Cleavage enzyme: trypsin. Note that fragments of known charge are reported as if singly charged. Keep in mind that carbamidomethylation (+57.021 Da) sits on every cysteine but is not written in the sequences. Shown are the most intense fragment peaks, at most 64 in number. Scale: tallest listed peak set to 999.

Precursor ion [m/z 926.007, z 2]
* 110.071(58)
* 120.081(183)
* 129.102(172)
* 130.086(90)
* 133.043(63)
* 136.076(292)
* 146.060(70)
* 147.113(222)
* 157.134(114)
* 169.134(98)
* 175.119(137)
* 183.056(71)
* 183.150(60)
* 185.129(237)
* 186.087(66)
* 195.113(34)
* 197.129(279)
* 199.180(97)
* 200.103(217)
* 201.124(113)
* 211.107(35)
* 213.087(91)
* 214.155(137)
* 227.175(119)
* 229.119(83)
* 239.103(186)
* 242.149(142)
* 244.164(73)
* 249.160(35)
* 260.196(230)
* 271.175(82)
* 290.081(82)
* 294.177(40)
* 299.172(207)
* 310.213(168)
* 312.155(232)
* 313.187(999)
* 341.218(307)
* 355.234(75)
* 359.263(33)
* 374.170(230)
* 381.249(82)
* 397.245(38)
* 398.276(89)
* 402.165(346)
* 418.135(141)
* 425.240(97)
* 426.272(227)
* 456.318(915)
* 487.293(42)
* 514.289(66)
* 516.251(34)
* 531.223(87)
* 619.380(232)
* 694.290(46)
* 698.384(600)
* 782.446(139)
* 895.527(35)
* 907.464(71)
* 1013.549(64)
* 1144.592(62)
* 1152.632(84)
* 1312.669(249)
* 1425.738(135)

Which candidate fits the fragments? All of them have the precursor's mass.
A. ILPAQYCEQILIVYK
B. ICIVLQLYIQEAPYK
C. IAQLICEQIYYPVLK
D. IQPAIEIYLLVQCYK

C, which is IAQLICEQIYYPVLK. The b and y ions that match come to 2 for A, 1 for B, 13 for C and 2 for D.

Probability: 99%
Peak annotations: 147.113 -> y1, 260.196 -> y2, 359.263 -> y3, 456.318 -> y4, 619.380 -> y5, 782.446 -> y6, 895.527 -> y7, 1152.632 -> y9, 1312.669 -> y10, 1425.738 -> y11, 185.129 -> b2, 313.187 -> b3, 426.272 -> b4, 129.102 -> y1-H2O, 130.086 -> y1-NH3, 157.134 -> a2, 398.276 -> a4, 169.134 -> PV-CO internal, 197.129 -> PV internal, 199.180 -> LI-CO internal, 200.103 -> AQ internal, 214.155 -> QL-CO internal, 227.175 -> LI internal, 242.149 -> QL internal, 290.081 -> CE internal, 310.213 -> PVL internal, 355.234 -> QLI internal, 516.251 -> LICE internal, 531.223 -> ICEQ internal, 133.043 -> immonium C(cam), 136.076 -> immonium Y